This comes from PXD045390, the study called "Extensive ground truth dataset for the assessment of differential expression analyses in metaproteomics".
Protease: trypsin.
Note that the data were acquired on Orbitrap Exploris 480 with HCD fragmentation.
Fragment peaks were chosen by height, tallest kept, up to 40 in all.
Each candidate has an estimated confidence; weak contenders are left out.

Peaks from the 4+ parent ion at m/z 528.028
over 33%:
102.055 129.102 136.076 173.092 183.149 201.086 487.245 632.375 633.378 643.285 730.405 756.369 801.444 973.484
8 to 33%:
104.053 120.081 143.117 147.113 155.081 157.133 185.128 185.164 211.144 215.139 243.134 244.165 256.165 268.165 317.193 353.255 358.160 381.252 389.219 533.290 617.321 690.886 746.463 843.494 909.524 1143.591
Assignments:
147.11: y1 +K
533.29: y4 +EEK
973.48: y8
487.25: y8²⁺
1143.59: y10 +GL
643.29: b5
756.37: b6 +L
129.10: y1-H2O
268.17: int. PIG
358.16: int. DIE
381.25: int. LPIG
102.06: Imm-E
104.05: Imm-M
Call: MERPELPIGLPDDIEEKK 0.90
Calculated monoisotopic mass: 2108.0824 Da
Explained intensity: 38%
Backbone bonds with an ion: 6 of 17
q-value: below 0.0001
Observed mass: 2108.083 Da
Order not shown by the fragments: M1-E5, P7-I8, G9-L10, P11-I14, E15-K17
Likely co-fragmented peptide: AAIALDDVIR/2 at m/z 528.81, with b3 256.17, y5 617.32, y6 730.41, y7 801.44